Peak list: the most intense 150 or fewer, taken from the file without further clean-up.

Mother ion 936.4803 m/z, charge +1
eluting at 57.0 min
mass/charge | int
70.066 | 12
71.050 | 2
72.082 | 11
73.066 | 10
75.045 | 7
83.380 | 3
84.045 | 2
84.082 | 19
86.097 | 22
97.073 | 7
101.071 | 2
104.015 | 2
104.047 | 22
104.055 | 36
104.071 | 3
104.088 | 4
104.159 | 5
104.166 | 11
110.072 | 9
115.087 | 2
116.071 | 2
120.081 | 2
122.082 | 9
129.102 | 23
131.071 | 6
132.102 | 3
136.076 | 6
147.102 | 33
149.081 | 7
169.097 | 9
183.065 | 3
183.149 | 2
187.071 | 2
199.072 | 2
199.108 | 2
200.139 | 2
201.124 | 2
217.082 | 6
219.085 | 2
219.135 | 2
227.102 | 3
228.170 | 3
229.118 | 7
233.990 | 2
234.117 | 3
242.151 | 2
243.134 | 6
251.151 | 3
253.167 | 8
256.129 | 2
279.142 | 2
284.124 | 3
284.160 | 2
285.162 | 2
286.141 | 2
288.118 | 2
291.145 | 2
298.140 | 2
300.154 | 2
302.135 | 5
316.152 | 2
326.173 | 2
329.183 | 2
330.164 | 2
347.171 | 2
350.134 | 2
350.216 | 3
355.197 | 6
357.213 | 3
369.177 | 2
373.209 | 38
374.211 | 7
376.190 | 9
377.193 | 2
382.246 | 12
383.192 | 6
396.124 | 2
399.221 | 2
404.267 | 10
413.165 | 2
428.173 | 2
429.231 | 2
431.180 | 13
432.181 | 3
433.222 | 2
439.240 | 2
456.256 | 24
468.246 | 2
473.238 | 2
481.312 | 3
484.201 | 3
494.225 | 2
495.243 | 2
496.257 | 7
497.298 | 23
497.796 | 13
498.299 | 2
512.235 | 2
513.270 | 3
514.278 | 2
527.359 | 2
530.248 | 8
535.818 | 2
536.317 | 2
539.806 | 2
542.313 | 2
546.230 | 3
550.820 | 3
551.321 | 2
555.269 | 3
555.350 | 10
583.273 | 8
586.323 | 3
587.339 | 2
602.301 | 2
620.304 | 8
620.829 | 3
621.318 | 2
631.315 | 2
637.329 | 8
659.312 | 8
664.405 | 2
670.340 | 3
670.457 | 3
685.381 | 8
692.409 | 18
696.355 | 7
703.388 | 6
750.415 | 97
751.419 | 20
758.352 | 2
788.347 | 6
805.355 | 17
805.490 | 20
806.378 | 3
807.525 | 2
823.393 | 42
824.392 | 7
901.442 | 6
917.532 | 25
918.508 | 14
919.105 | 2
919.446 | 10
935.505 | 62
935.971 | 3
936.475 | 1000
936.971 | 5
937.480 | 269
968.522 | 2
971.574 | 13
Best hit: GEIRGYEL
Confidence: 0.95
Elemental formula: C41H65N11O14
Calculated monoisotopic mass: 935.4712 Da
Precursor error: +1.9 ppm
Bonds covered: 4 of 7
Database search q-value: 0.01
Stretches of unproven order: G1-E2, G5-E7
Interpreted peaks: 936.48 p, 937.48 p isotope, 750.42 y6, 456.26 b4, 86.10 L/I immonium, 751.42 y6 isotope, 919.45 p-NH3, 620.30 y5-NH3, 659.31 b6-NH3, 637.33 y5, 136.08 Y immonium, 243.13 y2-H2O, 132.10 y1, 300.15 b3, 187.07 b2, 350.13 int(GYE), 377.19 int(RGY), 84.05 E-H2O immonium

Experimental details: Sampled organism(s): Homo sapiens. Enzyme field: none; sample not digested. The measurements used Q Exactive as the mass spectrometer and HCD for fragmentation.